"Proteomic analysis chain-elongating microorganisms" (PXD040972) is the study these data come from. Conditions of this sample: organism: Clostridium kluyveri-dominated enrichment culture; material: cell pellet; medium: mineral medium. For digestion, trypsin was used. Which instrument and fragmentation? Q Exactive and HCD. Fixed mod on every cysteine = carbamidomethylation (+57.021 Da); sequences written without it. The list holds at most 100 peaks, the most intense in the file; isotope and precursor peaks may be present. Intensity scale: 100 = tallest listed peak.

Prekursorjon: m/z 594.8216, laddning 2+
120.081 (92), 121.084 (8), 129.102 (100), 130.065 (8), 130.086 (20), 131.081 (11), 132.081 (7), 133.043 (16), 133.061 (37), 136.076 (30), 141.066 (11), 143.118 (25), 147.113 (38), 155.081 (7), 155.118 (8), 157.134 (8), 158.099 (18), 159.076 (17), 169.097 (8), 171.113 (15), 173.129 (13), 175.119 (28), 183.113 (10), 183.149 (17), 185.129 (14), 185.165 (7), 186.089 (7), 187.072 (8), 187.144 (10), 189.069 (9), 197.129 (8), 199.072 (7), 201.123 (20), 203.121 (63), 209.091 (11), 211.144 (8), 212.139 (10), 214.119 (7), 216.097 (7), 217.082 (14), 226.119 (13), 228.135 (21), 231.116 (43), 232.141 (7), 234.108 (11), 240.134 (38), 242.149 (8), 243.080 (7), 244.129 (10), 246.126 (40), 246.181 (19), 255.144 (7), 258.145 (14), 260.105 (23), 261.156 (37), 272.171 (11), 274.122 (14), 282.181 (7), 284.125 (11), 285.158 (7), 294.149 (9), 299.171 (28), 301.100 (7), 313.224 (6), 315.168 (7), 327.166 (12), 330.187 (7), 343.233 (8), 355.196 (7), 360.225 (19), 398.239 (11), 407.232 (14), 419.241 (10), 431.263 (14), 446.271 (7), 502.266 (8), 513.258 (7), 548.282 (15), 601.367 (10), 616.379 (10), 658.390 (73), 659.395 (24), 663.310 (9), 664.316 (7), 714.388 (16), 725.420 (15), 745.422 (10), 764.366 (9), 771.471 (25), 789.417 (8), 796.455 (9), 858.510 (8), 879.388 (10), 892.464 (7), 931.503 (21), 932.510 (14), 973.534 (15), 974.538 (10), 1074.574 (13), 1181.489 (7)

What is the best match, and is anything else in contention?
GTVCIGGLAVNK
Probability correct: 0.99

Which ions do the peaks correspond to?
- y(1)-H2O, 129.102
- y(1)-NH3, 130.086
- a(2), 131.081
- immonium C(cam), 133.043
- b(2)-H2O, 141.066
- y(1), 147.113
- b(2), 159.076
- internal IGG, 228.135
- b(3)-H2O, 240.134
- internal GLA, 242.149
- y(2)-NH3, 244.129
- b(3), 258.145
- y(2), 261.156
- internal AVN, 285.158
- internal GGLA, 299.171
- y(3), 360.225
- internal LAVN, 398.239
- y(4), 431.263
- y(6), 601.367
- y(7), 658.390
- y(7) 13C, 659.395
- y(8), 771.471
- y(9), 931.503
- y(9) 13C, 932.510

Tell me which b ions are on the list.
b2 and b3.

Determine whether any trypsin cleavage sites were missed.
Zero missed sites.